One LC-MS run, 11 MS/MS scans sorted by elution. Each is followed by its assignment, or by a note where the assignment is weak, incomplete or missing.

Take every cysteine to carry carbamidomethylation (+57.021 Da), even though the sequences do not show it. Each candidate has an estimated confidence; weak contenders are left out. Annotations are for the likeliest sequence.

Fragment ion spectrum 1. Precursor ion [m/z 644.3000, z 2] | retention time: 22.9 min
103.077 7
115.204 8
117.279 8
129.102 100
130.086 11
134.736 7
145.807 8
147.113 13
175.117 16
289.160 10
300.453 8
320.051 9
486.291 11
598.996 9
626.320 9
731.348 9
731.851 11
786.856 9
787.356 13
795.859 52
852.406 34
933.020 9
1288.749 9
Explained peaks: none
First choice: no reliable match

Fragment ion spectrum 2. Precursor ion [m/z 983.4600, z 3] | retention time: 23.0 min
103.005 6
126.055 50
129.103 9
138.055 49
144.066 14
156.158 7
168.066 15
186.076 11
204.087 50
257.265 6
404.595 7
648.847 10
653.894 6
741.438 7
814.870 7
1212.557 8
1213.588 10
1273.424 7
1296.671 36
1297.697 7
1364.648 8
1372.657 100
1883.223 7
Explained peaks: none
First choice: unidentified

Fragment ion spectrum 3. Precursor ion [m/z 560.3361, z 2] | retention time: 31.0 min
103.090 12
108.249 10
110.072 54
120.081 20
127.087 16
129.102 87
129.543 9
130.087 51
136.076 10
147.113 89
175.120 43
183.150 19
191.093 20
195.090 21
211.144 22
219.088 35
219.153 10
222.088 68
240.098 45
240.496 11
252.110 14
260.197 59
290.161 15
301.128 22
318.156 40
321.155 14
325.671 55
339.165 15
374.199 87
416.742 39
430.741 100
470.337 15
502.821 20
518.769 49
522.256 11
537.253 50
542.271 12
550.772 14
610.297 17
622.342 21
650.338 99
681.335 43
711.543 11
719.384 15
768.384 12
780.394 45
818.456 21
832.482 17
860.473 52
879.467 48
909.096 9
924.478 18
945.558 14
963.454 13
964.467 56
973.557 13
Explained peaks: imm(H) (110.072), y1-H2O (129.102), y1-NH3 (130.087), y1 (147.113), LP-CO internal (183.150), LP internal (211.144), y2 (260.197), b5^2+ (325.671), b6^2+ (374.199), b7^2+ (430.741), y4 (470.337), y8^2+ (502.821), b4 (537.253), a5 (622.342), b5 (650.338), a7 (832.482), b7 (860.473), a8 (945.558), b8 (973.557)
First choice: DRQHLPLIK
Chance of being right: 0.85
Close rivals: something else, 0.15
Formula: C50H86N16O13
Taxon: Homo sapiens

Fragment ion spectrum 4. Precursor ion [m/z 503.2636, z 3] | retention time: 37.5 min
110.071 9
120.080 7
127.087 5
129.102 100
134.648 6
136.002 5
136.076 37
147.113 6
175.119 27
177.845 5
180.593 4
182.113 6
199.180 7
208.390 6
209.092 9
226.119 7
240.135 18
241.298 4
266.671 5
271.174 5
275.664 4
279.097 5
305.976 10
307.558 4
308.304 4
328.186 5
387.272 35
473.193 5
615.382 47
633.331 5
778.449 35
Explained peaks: imm(Y) (136.076), y1 (175.119), b2-NH3 (226.119), y2-NH3 (271.174), LDV internal (328.186), y3 (387.272), b4 (473.193), y5 (615.382), y10^2+ (633.331), y6 (778.449)
First choice: NKDDEKYLDVIR
Chance of being right: 0.95
Formula: C65H106N18O23
Taxon: Homo sapiens

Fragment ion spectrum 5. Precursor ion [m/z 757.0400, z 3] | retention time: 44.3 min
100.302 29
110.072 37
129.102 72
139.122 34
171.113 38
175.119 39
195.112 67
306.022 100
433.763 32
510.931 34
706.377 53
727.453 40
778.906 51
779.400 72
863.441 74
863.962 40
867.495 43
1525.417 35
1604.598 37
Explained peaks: none
First choice: no confident match

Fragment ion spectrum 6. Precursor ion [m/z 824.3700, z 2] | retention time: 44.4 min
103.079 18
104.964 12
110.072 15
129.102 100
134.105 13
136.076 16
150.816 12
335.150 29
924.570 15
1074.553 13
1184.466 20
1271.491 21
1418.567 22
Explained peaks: y2 (335.150), y9 (1184.466), y10 (1271.491), y11 (1418.567)
First choice: TKFSASQFWDDCR
Chance of being right: 0.90
Formula: C72H102N20O23S
Taxon: Homo sapiens

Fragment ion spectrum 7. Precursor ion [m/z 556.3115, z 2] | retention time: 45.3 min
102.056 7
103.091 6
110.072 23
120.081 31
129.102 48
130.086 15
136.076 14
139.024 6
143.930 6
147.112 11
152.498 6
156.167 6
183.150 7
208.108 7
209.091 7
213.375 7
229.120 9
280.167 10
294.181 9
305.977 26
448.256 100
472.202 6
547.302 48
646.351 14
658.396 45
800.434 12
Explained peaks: imm(E) (102.056), imm(F) (120.081), y1-H2O (129.102), y1-NH3 (130.086), y1 (147.112), b2-H2O (208.108), b2-NH3 (209.091), VE internal (229.120), y2 (294.181), y4 (448.256), precursor-H2O^2+ (547.302), b6-H2O (646.351), y6 (658.396), b8-H2O (800.434)
First choice: QPVEPLPGFK
Chance of being right: 0.90
Formula: C53H82N12O14
Taxon: Homo sapiens

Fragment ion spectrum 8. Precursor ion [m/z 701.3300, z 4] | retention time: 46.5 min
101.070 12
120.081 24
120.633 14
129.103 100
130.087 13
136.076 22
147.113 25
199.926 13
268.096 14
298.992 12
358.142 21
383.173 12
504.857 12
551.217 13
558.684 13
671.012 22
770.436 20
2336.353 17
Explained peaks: none
First choice: not identified

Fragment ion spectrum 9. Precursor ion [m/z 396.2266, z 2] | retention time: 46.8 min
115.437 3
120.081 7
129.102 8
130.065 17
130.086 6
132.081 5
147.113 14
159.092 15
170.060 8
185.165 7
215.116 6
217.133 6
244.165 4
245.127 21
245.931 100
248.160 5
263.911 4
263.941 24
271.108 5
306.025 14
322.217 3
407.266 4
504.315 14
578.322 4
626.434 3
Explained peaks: none
First choice: unidentified

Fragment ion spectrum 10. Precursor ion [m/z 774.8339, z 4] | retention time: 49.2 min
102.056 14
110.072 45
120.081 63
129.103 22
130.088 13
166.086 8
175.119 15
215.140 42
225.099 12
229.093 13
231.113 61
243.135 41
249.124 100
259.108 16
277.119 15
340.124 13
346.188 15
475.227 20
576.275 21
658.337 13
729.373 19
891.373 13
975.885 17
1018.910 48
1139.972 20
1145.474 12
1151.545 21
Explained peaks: none
First choice: none found

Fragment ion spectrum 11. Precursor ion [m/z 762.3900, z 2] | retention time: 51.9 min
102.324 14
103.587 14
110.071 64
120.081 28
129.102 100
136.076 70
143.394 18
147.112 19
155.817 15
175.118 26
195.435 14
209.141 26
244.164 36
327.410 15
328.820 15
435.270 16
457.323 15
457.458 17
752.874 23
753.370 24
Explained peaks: none
First choice: not identified

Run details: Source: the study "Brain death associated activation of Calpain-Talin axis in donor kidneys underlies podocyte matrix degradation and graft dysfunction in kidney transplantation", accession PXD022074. This sample is of Homo sapiens origin. Sample details: run type: fraction series; material: kidney cortex biopsy, pooled; fraction: gel slice 11. Digestion of the proteins employed trypsin. Recorded on Q Exactive HF.